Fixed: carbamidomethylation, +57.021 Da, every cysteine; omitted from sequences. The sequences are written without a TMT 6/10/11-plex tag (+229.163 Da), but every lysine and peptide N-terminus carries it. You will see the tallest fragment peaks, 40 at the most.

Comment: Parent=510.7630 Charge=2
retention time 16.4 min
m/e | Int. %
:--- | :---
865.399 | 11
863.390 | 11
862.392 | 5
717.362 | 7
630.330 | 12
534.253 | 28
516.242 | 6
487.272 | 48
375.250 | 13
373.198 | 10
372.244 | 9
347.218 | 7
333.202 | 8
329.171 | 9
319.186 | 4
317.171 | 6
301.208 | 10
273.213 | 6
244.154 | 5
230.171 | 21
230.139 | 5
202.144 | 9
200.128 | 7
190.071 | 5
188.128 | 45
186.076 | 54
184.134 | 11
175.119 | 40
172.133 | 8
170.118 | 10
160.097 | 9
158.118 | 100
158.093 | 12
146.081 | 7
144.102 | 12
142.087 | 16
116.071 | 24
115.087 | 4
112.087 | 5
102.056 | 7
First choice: AADE(+14.02)SER [90%]
Molecular formula: C38[13C]4H70N11[15N]O17 | Calculated monoisotopic mass: 1019.5086 Da | Mass error: +2.7 ppm | Neutral mass: 1019.511 Da | Residues the ladder does not order: none
Ions assigned: {"y1 +R": 175.119, "y4 +E(+14.02)SE": 534.253, "b1 +A": 301.208, "b2 +A": 372.244, "b3 +D": 487.272, "b4 +E(+14.02)": 630.330, "b5 +S": 717.362, "y1-NH3": 158.093, "y4-H2O": 516.242, "a1": 273.213, "E immonium": 102.056, "R-NH3 immonium": 112.087, "tag ion": 230.171}

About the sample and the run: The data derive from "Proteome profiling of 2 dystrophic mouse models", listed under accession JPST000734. The analysed material came from Mus musculus. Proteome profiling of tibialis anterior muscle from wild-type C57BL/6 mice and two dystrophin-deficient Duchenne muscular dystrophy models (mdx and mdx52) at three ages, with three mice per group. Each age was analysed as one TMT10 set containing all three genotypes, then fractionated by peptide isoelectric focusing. Muscle cryosections lysed in SDS, filter-aided digestion with trypsin, TMT10plex labelling, IPG-IEF pH 3.7-4.9 peptide fractionation; nanoLC C18 with DMSO/formic acid gradient, Q Exactive data-dependent top-5 HCD. The sample: strain: C57BL/6 background; material: tibialis anterior muscle; health: mixed: healthy and Duchenne muscular dystrophy models; time: 16 weeks of age; multiplexed genotypes: wild type, mdx, mdx52 (3 mice each); fraction: IEF fraction 36. Enzyme: trypsin. Measured on Q Exactive (HCD).